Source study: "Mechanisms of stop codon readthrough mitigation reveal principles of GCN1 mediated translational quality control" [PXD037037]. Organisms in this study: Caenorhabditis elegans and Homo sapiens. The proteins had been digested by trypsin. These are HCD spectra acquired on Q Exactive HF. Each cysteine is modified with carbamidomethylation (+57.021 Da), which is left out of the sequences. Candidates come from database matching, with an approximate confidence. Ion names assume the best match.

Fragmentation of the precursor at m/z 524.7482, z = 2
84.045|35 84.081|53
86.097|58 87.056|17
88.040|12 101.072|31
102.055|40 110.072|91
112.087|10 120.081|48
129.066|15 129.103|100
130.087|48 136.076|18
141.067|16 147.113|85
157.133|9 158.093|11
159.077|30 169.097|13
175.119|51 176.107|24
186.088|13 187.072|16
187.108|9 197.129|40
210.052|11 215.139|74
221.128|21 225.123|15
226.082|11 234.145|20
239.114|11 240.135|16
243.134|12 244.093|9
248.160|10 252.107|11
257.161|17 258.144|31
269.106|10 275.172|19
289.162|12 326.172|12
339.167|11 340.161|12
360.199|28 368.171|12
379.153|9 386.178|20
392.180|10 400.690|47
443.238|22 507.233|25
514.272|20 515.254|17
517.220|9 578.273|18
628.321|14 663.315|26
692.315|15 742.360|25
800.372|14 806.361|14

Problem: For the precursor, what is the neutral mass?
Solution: Neutral mass = 2 × (m/z − 1.00728) = 1047.482 Da.

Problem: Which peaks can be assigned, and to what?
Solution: 147.113 -> y1 +K | 275.172 -> y2 +Q | 663.315 -> y5 +MQE | 800.372 -> y6 +H | 400.690 -> y6^2 | 386.178 -> b3 +FTH | 517.220 -> b4 +M | 129.103 -> y1-18 | 130.087 -> y1-17 | 257.161 -> y2-18 | 258.144 -> y2-17 | 392.180 -> y6-17^2 | 368.171 -> b3-18 | 379.153 -> b6-17^2 | 221.128 -> a2 | 84.045 -> imm(E-18) | 84.081 -> imm(K-17) | 101.072 -> imm(Q) | 102.055 -> imm(E) | 110.072 -> imm(H) | 120.081 -> imm(F)

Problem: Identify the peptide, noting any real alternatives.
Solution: FTHMQEQK
Estimated confidence: 98%
Next best: none

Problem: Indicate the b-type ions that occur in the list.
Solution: b3 and b4.

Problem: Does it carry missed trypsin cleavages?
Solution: No missed sites.

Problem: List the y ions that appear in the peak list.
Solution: y1, y2, y5 and y6.